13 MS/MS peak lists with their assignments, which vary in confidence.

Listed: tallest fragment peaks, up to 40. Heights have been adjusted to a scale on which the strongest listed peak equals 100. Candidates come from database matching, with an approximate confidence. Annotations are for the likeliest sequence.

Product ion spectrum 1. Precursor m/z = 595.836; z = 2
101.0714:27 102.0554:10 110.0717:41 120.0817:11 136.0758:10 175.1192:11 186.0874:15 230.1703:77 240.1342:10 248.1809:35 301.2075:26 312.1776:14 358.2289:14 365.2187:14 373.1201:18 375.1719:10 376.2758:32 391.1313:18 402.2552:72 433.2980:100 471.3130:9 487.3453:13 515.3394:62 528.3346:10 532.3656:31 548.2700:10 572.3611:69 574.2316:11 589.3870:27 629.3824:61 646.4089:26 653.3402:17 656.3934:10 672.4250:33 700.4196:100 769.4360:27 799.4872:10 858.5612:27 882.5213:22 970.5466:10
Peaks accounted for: no ion series assigned
First choice: no reliable match

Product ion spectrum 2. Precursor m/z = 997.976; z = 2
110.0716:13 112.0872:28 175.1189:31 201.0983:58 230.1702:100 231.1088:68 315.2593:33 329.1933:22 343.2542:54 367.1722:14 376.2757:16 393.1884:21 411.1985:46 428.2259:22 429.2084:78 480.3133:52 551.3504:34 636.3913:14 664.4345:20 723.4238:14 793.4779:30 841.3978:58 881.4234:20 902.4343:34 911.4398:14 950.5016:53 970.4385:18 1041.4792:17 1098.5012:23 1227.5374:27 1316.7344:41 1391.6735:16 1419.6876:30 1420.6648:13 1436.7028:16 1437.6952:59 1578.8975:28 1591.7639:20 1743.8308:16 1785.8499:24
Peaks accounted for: no ion series assigned
First choice: no confident match

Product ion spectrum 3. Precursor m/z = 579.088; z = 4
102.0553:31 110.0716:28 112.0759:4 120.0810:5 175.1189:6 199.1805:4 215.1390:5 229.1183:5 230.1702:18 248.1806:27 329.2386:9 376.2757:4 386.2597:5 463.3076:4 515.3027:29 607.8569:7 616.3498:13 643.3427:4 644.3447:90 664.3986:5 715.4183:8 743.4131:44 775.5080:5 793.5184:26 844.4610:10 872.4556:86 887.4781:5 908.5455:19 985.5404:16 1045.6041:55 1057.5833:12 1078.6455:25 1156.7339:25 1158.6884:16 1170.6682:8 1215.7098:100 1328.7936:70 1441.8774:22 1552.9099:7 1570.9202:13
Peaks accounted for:
imm E 102.06
y1 175.12
cleaved tag 230.17
b3 515.30
a5 715.42
b5 743.41
y7 872.46
y8 985.54
b8 1328.79
b9 1441.88
b10-NH3 1552.91
y11 1570.92
First choice: (tmt)-GDLIDDLK(tmt)IQNLRGER
Match probability: 0.50

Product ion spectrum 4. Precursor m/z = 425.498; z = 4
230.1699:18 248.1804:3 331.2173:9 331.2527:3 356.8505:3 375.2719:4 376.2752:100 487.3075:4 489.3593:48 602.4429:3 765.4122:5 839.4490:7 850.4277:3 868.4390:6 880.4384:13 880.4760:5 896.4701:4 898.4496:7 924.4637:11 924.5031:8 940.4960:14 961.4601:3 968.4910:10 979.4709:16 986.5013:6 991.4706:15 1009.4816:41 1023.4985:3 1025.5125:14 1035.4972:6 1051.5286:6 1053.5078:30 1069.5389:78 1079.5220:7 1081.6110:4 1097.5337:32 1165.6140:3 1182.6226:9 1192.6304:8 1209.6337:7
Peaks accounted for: no ion series assigned
First choice: unidentified

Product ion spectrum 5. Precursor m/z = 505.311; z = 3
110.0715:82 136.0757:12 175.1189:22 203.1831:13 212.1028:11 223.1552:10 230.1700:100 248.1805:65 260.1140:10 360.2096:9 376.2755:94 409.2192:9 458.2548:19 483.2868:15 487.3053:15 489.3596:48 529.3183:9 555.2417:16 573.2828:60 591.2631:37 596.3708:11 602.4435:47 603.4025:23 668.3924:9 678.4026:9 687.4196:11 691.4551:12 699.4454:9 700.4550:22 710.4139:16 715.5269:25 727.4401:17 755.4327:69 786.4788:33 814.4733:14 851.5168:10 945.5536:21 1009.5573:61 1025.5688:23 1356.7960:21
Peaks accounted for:
cleaved tag 230.17
y1 376.28
b2-NH3 483.29
y2 489.36
b3-NH3 596.37
y3 603.40
a4 699.45
y4 700.46
b4-NH3 710.41
b4 727.44
a5 786.48
b5 814.47
b7 1025.57
First choice: (tmt)-RNLNSPNIK(tmt)
Match probability: 0.95

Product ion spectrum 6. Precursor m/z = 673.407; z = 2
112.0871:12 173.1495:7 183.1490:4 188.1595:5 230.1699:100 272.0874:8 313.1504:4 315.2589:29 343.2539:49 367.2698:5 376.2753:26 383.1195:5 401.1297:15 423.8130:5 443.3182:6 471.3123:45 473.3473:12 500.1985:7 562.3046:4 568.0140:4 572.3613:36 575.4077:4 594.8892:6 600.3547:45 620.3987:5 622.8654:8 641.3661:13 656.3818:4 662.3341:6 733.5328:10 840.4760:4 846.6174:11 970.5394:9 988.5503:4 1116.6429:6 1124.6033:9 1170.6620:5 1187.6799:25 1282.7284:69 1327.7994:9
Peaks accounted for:
cleaved tag 230.17
y1 376.28
b3-H2O 383.12
b3 401.13
y4^2 473.35
b4 500.20
y2 733.53
y3 846.62
b6 970.54
First choice: (ac)-ENDVLK(tmt)K(tmt)
Match probability: 0.70

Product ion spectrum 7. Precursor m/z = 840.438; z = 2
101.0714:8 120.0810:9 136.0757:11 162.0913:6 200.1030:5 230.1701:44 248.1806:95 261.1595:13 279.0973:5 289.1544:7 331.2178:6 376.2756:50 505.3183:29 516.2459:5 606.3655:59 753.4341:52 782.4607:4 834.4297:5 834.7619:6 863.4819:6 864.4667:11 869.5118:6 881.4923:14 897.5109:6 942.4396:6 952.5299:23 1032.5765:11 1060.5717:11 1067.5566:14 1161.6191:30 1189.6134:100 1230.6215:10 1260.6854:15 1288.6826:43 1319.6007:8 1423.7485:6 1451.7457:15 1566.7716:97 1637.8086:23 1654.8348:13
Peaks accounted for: no ion series assigned
First choice: none found

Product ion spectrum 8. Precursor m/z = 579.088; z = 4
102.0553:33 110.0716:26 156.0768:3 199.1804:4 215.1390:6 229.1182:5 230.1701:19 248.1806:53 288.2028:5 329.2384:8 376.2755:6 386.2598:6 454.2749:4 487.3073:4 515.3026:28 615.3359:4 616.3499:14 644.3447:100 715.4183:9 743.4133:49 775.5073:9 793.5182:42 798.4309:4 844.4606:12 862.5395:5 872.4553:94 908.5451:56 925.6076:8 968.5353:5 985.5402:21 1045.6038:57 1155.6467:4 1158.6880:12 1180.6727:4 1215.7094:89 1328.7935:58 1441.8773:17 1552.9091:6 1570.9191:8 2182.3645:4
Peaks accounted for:
imm E 102.06
cleaved tag 230.17
a3 487.31
b3 515.30
a5 715.42
b5 743.41
y7 872.46
y8-NH3 968.54
y8 985.54
b8 1328.79
b9 1441.88
b10-NH3 1552.91
y11 1570.92
First choice: (tmt)-GDLIDDLK(tmt)IQNLRGER
Match probability: 0.25

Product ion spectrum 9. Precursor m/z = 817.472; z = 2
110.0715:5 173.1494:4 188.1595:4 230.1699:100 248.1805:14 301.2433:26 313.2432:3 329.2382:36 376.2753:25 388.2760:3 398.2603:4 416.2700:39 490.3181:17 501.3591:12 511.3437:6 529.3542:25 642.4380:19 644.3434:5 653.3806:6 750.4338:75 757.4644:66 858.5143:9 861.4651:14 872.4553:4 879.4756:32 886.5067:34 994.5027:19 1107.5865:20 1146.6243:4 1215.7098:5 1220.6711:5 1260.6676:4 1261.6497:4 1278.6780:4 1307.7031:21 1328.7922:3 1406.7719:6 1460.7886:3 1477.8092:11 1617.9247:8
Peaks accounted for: no ion series assigned
First choice: unidentified

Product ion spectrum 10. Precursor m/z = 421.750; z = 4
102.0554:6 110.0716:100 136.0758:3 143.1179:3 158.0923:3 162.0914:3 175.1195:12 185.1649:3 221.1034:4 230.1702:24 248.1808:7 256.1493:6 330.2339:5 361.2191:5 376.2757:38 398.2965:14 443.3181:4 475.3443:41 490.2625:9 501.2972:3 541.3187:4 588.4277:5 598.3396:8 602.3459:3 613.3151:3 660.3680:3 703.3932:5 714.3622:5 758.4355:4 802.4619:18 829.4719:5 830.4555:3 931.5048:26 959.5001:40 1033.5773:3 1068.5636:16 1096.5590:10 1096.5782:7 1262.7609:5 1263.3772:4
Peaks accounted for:
imm E 102.06
imm H 110.07
cleaved tag 230.17
y1 376.28
y2 475.34
b2 501.30
y3 588.43
a3 602.35
b3-NH3 613.32
b4-NH3 714.36
a5 802.46
b5 830.46
a6 931.50
b6 959.50
a7 1068.56
b7 1096.56
First choice: (tmt)-DRETVEHIVK(tmt)
Match probability: 0.90

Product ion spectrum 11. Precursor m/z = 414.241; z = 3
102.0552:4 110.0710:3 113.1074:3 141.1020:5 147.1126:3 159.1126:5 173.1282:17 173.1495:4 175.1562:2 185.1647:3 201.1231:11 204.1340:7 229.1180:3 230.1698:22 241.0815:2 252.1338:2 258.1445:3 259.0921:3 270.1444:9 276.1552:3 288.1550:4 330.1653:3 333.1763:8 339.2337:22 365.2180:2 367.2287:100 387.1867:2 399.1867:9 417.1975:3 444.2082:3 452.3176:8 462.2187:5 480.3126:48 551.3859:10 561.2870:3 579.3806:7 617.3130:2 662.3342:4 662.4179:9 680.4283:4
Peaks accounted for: no ion series assigned
First choice: no peptide assigned

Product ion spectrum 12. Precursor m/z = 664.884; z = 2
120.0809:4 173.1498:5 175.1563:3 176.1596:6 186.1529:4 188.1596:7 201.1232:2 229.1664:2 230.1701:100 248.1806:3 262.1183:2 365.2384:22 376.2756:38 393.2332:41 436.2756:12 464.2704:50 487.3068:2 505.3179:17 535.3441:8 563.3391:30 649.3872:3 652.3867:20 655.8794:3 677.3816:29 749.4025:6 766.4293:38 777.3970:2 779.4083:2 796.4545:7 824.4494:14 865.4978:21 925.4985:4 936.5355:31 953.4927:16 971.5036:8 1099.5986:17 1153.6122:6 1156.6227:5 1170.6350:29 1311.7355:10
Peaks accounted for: no ion series assigned
First choice: unknown

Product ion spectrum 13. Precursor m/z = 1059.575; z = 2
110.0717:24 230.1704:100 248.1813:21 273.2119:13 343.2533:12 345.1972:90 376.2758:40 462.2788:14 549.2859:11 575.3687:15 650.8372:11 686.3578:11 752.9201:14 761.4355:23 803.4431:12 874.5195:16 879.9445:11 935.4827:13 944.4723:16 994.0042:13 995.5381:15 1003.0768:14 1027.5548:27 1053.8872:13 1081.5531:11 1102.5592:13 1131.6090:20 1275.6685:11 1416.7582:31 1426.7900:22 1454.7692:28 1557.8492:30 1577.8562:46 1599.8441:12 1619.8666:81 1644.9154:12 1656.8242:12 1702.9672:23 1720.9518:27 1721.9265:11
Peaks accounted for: no ion series assigned
First choice: not identified

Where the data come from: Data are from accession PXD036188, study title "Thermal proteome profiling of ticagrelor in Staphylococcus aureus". Sample source (organism): Staphylococcus aureus. Two-dimensional thermal proteome profiling (temperature and ticagrelor concentration) was used to find proteins whose stability or abundance changes when Staphylococcus aureus lysate or live cells are exposed to the antiplatelet drug ticagrelor. This was part of a study of drug combinations in Gram-positive bacteria, where ticagrelor synergised with cationic antibiotics. Protease: trypsin. The measurements were made on Q Exactive.